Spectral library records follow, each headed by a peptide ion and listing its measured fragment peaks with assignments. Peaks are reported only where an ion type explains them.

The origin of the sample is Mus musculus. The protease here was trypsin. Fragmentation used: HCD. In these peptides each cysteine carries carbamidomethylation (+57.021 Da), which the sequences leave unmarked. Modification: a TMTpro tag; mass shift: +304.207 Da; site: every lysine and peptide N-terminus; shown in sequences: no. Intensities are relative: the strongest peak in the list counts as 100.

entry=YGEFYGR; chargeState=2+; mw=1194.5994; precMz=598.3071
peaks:
120.081 39 F immonium
136.076 100 Y immonium
158.093 39 y1-NH3
175.119 68 y1
215.114 33 y2-NH3
232.141 11 y2
305.215 19 intact tag
378.177 22 y3-NH3
395.204 11 y3
440.283 11 a1
468.278 28 b1
525.299 13 b2
542.273 69 y4
589.302 18 precursor-H2O++
626.348 13 a3
654.342 92 b3
728.336 34 y6
773.416 19 a4
801.411 91 b4
936.479 12 a5
964.469 33 b5
1021.497 24 b6
$$$$
Match confidence: 99%